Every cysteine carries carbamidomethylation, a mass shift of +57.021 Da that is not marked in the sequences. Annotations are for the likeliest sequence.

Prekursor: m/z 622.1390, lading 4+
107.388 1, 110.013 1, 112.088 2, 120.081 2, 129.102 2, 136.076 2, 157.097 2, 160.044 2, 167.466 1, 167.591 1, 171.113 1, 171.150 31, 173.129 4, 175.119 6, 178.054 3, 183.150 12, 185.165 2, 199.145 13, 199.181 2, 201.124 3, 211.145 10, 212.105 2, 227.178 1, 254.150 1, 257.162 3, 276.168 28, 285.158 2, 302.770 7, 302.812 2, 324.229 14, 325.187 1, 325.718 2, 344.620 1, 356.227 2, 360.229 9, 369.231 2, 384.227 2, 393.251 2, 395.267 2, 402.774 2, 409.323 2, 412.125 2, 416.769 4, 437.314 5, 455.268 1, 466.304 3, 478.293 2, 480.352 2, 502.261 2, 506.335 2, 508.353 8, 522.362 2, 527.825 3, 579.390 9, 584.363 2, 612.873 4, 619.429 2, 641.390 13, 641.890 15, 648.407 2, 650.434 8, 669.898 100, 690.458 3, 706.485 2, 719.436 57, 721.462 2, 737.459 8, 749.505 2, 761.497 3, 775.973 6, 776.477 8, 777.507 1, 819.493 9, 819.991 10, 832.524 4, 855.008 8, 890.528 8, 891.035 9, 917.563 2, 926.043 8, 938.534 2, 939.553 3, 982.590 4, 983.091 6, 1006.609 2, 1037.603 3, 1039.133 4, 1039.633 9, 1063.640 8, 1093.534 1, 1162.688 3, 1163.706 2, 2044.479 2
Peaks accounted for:
mz,ion
175.119,y1
276.168,y2
502.261,y4
478.293,y8^2
527.825,y9^2
584.363,y10^2
612.873,y11^2
641.390,y12^2
669.898,y13^2
719.436,y14^2
775.973,y15^2
819.493,y16^2
855.008,y17^2
890.528,y18^2
926.043,y19^2
982.590,y20^2
1039.133,y21^2
199.145,b2
522.362,b5
706.485,b7
938.534,y8-NH3
1037.603,y9-NH3
171.150,a2
129.102,internal-VG-CO
157.097,internal-VG
171.113,internal-GL
173.129,internal-SL-CO
183.150,internal-PI-CO
199.181,internal-IL-CO
201.124,internal-SL
211.145,internal-PI
227.178,internal-IL
285.158,internal-GGGL
324.229,internal-PIL
437.314,internal-PILL
508.353,internal-PILLA
579.390,internal-PILLAA
112.088,immonium R-NH3
641.890,y12^2 isotope
776.477,y15^2 isotope
819.991,y16^2 isotope
891.035,y18^2 isotope
983.091,y20^2 isotope
1039.633,y21^2 isotope
Sequence: VVPILLAAASLVGGGLVALRLPETR, near certain, 99%
Mods: none
Monoisotopic mass: 2484.5156 Da
Share of listed intensity explained: 78%
Bond coverage: 18 of 24
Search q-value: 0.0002
Species: Rattus norvegicus
Observed mass: 2484.527 Da

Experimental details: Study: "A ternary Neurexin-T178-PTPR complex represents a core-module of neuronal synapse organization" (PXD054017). Organisms in this study: Mus musculus and Rattus norvegicus. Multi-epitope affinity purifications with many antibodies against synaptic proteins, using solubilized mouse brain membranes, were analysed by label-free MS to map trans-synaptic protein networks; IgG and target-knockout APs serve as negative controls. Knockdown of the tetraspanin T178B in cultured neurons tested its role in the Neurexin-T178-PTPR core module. Digestion protease: trypsin. The fragments were produced by HCD.